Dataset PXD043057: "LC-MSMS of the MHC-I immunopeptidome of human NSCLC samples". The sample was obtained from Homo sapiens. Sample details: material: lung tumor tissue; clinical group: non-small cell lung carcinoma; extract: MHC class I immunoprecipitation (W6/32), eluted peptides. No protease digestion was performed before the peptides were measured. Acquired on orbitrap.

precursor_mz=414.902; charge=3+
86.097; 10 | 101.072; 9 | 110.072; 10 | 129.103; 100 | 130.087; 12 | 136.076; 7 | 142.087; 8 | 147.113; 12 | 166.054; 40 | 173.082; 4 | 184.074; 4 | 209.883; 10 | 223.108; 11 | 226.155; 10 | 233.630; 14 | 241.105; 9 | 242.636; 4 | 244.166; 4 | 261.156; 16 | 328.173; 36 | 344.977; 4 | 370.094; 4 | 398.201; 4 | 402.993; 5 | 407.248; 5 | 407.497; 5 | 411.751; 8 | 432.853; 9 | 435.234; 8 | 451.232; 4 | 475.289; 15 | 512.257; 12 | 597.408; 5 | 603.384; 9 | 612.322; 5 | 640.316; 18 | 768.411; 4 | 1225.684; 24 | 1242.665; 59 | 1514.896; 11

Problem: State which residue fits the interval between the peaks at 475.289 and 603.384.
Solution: Peak-to-peak difference 128.095; matches lysine (K), residue mass 128.095.

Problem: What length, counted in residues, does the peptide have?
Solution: 11 residues long.

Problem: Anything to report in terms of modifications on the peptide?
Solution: Nope.

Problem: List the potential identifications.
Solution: GRNPSQKTINK
Reliability: 99%
Runners-up: none

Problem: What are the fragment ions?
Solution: y(1) = 147.113, y(2) = 261.156, y(4) = 475.289, y(5) = 603.384, b(3) = 328.173, b(5) = 512.257, b(6) = 640.316, b(7) = 768.411, b(8)++ = 435.234, y(1)-H2O = 129.103, y(1)-NH3 = 130.087, a(6) = 612.322, Imm-L/I = 86.097, Imm-Q = 101.072

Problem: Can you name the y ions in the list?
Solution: y1, y2, y4 and y5.